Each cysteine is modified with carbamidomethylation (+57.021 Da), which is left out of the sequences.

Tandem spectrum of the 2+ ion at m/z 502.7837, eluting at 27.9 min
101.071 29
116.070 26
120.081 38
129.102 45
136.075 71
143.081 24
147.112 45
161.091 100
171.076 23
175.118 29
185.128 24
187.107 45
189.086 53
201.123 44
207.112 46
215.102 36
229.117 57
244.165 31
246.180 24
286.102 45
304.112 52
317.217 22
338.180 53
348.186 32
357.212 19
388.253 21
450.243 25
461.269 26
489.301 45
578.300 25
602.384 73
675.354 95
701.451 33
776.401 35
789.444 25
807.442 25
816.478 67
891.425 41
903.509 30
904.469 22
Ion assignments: {"y1 +K": 147.112, "y2 +V": 246.180, "y3 +A": 317.217, "y4 +A": 388.253, "y5 +T": 489.301, "y6 +L": 602.384, "y7 +V": 701.451, "y8 +D": 816.478, "y9 +S": 903.509, "b2 +TS": 189.086, "b3 +D": 304.112, "y1-H2O": 129.102, "b2-H2O": 171.076, "b3-H2O": 286.102, "a2": 161.091, "internal LTAA": 357.212}
Call: TSDVLTAAVK, 0.99
Modified residues: none; Precursor error: -2.1 ppm; Explained intensity: 44%; Bonds covered: 9 of 9; Precursor neutral mass: 1003.553 Da; Residues whose order the peaks leave open: none

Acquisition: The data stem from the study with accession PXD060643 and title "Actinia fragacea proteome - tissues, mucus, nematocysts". The sample analysed here came from Actinia fragacea. Digestion enzyme: trypsin. MS2 spectra: HCD, acquired on Q Exactive HF.